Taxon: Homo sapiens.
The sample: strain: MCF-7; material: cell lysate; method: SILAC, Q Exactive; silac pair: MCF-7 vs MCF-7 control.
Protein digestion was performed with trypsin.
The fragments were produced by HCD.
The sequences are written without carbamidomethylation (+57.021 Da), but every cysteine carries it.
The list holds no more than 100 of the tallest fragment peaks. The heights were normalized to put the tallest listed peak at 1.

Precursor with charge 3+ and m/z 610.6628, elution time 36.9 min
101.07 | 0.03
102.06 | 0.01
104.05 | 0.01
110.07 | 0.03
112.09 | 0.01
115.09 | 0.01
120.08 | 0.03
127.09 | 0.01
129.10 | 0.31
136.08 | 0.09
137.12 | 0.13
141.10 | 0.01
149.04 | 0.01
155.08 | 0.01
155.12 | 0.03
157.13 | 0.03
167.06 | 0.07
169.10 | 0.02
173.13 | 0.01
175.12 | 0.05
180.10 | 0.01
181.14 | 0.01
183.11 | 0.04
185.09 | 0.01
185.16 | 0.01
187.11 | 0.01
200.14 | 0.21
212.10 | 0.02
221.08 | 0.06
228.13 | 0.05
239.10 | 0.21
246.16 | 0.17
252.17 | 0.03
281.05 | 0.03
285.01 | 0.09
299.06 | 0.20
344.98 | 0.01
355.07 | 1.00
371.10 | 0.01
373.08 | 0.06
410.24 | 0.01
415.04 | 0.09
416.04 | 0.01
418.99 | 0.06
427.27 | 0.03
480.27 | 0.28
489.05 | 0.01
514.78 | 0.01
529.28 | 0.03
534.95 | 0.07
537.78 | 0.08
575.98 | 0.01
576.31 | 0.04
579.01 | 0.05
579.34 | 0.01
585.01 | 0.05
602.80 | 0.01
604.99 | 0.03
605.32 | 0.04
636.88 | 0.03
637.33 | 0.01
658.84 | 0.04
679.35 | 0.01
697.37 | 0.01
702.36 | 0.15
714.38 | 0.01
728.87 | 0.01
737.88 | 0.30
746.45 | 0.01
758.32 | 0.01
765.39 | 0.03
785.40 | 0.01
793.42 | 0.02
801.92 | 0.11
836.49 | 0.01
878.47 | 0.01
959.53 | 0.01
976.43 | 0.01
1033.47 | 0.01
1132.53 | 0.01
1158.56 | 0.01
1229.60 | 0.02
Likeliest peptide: NLKASLEN(deam)SLREVEAR (confident, 99%)
Elemental formula: C76H132N24O28; From protein: Keratin, type I cytoskeletal 18 (KRT18, P05783); Position in protein: 315-330; Species: Homo sapiens; Measured neutral mass: 1828.967 Da; Residues whose order the peaks leave open: N1-L2, L6-E7, S9-E14
What each peak is: 175.12 (y1) | 246.16 (y2) | 959.53 (y8) | 480.27 (y8^2) | 537.78 (y9^2) | 658.84 (y11^2) | 702.36 (y12^2) | 737.88 (y13^2) | 801.92 (y14^2) | 534.95 (y14^3) | 228.13 (b2) | 427.27 (b4) | 728.87 (y13-H2O^2) | 793.42 (y14-NH3^2) | 410.24 (b4-NH3) | 200.14 (a2) | 604.99 (prec-NH3^3) | 102.06 (E immonium) | 112.09 (R-NH3 immonium) | 605.32 (prec-NH3^3 isotope)